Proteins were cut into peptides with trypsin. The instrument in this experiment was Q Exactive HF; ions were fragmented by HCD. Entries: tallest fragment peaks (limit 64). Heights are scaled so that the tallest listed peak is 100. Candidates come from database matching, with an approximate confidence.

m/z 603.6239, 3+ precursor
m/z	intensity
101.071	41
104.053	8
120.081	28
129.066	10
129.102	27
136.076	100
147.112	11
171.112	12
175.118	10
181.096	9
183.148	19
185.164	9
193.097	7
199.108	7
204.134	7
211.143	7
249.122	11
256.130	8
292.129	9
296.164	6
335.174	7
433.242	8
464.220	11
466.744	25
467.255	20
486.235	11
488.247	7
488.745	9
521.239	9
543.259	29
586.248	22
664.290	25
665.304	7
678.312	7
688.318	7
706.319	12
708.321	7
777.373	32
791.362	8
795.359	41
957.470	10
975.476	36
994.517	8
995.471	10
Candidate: MPSAVGYQPTLAEEMGK
Probability correct: 99%
PTMs: none; Chemical formula: C78H125N19O26S2; Intensity explained: 61%; Bonds covered: 10 of 16; Precursor neutral mass: 1807.850 Da; Residues whose order the peaks leave open: M1-V5, P9-T10, A12-E13
Peaks accounted for:
101.071  immonium Q
104.053  immonium M
129.102  y1-H2O
136.076  immonium Y
147.112  y1
171.112  internal AV
181.096  internal PT-H2O
199.108  internal PT
204.134  y2
256.130  internal PSA
292.129  internal YQ
335.174  y3
464.220  y4
486.235  b5
488.247  y9 2+
488.745  y9 2+ isotope
543.259  b6
664.290  y6
688.318  b7-H2O
706.319  b7
777.373  y7
957.470  y9-H2O
975.476  y9